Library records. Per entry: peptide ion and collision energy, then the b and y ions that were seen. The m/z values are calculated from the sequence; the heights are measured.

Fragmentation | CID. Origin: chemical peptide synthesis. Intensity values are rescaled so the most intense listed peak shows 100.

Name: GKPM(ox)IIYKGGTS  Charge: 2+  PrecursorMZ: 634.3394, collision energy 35
449.235 3 y5
531.294 2 b10^2
541.781 100 y10^2
543.296 4 b5
581.818 4 b11^2
605.829 2 y11^2
612.299 10 y6
656.380 3 b6
725.383 7 y7
819.443 2 b7
838.467 7 y8
947.538 2 b8
985.502 1 y9
1082.555 11 y10

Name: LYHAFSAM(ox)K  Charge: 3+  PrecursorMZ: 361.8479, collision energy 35
147.113 9 y1
183.096 2 y3^2
207.610 2 b3^2
226.612 6 y4^2
243.129 6 b4^2
277.155 4 b2
294.148 7 y2
300.147 3 y5^2
316.663 13 b5^2
335.665 4 y6^2
395.698 4 b7^2
404.195 21 y7^2
414.214 9 b3
452.217 29 y4
469.215 11 b8^2
485.251 8 b4
485.726 100 y8^2
599.286 4 y5
632.319 4 b5
670.323 7 y6

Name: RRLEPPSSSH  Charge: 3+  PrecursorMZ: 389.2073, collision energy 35
156.077 33 y1
157.108 5 b2^2
213.650 5 b3^2
243.109 3 y2
278.172 100 b4^2
306.143 8 y6^2
313.210 1 b2
326.698 2 b5^2
330.141 1 y3
370.664 9 y7^2
375.224 4 b6^2
417.173 2 y4
418.741 3 b7^2
426.294 3 b3
427.206 3 y8^2
462.257 16 b8^2
505.773 99 b9^2
514.226 14 y5
555.336 6 b4
611.278 32 y6

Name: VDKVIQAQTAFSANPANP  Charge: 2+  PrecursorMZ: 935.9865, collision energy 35
398.203 8 y4
442.266 2 b4
512.246 2 y5
555.350 13 b5
670.315 5 y7
683.409 6 b6
737.388 2 b14^2
754.446 5 b7
817.384 11 y8
821.433 12 b16^2
828.939 2 y16^2
878.455 100 b17^2
882.504 10 b8
888.421 8 y9
983.552 5 b9
989.469 5 y10
1054.589 14 b10
1117.527 4 y11
1188.564 5 y12
1201.658 25 b11
1288.690 4 b12
1316.623 7 y13
1359.727 7 b13
1429.707 2 y14
1473.770 19 b14
1641.859 4 b16

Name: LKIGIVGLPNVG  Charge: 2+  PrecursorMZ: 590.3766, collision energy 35
242.186 13 b2
289.151 1 y3
312.726 2 b6^2
355.270 5 b3
386.203 88 y4
397.779 2 b8^2
412.292 18 b4
499.287 8 y5
503.326 8 b10^2
525.376 43 b5
533.835 1 y11^2
552.861 32 b11^2
556.309 17 y6
624.444 70 b6
655.377 47 y7
681.466 14 b7
768.461 3 y8
794.550 100 b8
825.483 5 y9
891.603 3 b9
938.567 52 y10
1005.646 17 b10

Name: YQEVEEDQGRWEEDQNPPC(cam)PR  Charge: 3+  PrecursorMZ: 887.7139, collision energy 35
272.172 3 y2
292.129 9 b2
313.658 8 y5^2
421.172 8 b3
432.202 2 y3
492.222 1 y8^2
520.240 6 b4
529.255 12 y4
617.770 1 b10^2
621.264 2 y10^2
626.308 95 y5
649.283 4 b5
710.810 4 b11^2
714.304 4 y11^2
740.351 20 y6
775.331 9 b12^2
778.325 5 b6
792.355 4 y12^2
820.865 14 y13^2
839.853 7 b13^2
868.409 11 y7
893.352 2 b7
897.366 4 b14^2
942.408 19 y15^2
961.395 18 b15^2
983.436 7 y8
1006.929 22 y16^2
1018.417 80 b16^2
1021.411 4 b8
1066.943 6 b17^2
1071.451 51 y17^2
1078.432 2 b9
1112.479 15 y9
1115.470 1 b18^2
1120.985 44 y18^2
1185.506 100 y19^2
1195.485 18 b19^2
1234.533 6 b10
1241.521 5 y10
1244.011 1 b20^2
1249.536 2 y20^2
1420.613 2 b11
1427.601 1 y11
1549.655 3 b12
1678.698 1 b13
1793.725 1 b14

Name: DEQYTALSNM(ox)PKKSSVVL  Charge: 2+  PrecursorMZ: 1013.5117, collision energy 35
373.135 24 b3
536.199 24 b4
632.398 24 y6
637.246 18 b5
708.284 41 b6
760.493 6 y7
761.864 6 b13^2
805.380 12 b14^2
821.368 59 b7
827.448 18 y15^2
848.896 12 b15^2
857.545 82 y8
891.477 41 y16^2
898.430 76 b16^2
908.400 24 b8
947.964 94 b17^2
955.998 100 y17^2
1004.581 29 y9
1118.624 18 y10
1169.478 76 b10
1205.656 76 y11
1318.740 41 y12
1389.777 24 y13
1490.825 18 y14
1522.721 24 b13

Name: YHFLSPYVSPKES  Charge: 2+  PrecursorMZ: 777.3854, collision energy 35
301.130 54 b2
363.187 8 y3
448.198 47 b3
460.240 30 y4
497.248 2 y9^2
504.253 1 b8^2
547.272 43 y5
547.769 31 b9^2
561.282 21 b4
596.295 2 b10^2
627.324 2 y11^2
646.341 21 y6
648.314 30 b5
660.343 4 b11^2
695.854 24 y12^2
724.864 40 b12^2
745.367 12 b6
809.404 3 y7
906.457 54 y8
908.430 17 b7
993.489 54 y9
1007.499 54 b8
1094.531 39 b9
1106.573 41 y10
1253.641 100 y11
1319.678 2 b11

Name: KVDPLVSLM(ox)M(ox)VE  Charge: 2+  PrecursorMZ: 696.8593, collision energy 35
247.129 1 y2
343.198 6 b3
394.164 5 y3
541.200 12 y4
553.334 11 b5
573.799 9 b10^2
623.333 29 b11^2
652.403 100 b6
654.284 8 y5
739.435 8 b7
741.316 54 y6
840.384 10 y7
852.519 10 b8
999.554 6 b9
1050.521 10 y9
1146.590 5 b10
1165.548 2 y10
1245.658 1 b11

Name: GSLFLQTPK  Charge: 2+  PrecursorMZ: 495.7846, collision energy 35
147.113 5 y1
244.166 16 y2
258.145 16 b3
345.213 66 y3
367.216 8 y6^2
405.213 50 b4
423.758 87 y7^2
467.274 34 y8^2
473.272 84 y4
518.297 29 b5
586.356 97 y5
646.356 34 b6
733.424 100 y6
747.404 13 b7
844.456 5 b8
846.508 8 y7

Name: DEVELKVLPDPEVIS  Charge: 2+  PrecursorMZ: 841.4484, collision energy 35
473.188 1 b4
544.298 4 y5
586.272 6 b5
618.330 1 b11^2
659.325 1 y6
669.879 1 y12^2
682.851 5 b12^2
714.367 3 b6
719.414 2 y13^2
732.385 29 b13^2
756.377 93 y7
788.927 17 b14^2
813.435 48 b7
869.461 7 y8
926.519 100 b8
968.530 3 y9
1023.572 2 b9
1096.625 3 y10
1138.599 5 b10
1209.709 2 y11
1364.694 2 b12
1463.763 4 b13